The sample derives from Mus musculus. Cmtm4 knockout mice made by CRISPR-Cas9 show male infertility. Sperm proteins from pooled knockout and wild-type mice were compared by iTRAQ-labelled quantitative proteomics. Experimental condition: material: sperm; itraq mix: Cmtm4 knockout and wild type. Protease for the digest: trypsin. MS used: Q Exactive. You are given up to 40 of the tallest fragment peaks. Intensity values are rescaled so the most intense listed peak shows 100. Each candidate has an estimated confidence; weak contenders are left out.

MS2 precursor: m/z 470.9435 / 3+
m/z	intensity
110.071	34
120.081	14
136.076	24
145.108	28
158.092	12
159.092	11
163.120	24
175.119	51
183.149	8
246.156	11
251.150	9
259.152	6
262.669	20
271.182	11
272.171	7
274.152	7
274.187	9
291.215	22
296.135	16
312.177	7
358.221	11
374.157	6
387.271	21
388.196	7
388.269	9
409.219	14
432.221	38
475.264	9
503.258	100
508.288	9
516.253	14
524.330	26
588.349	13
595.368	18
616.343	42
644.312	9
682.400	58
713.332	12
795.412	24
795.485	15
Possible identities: {"[iTRAQ4plex]-TGEALISAHLVR": 0.99}
Mods: an iTRAQ 4-plex tag on the N-terminus | Calculated monoisotopic mass: 1409.8112 Da | Intensity explained: 69% | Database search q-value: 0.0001 | Source protein: GDP-fucose protein O-fucosyltransferase 1 (Pofut1, Q91ZW2) | Position in protein: 226-237 | Order taken from the database: G2-E3
Peak labels:
110.071  Imm-H
145.108  intact tag
158.092  y1-NH3
175.119  y1
246.156  b1
251.150  internal HL
262.669  y4++
274.187  y2
296.135  internal SAH
387.271  y3
409.219  internal ISAH
432.221  b3
475.264  a4
503.258  b4
524.330  y4
588.349  a5
595.368  y5
616.343  b5
682.400  y6
795.485  y7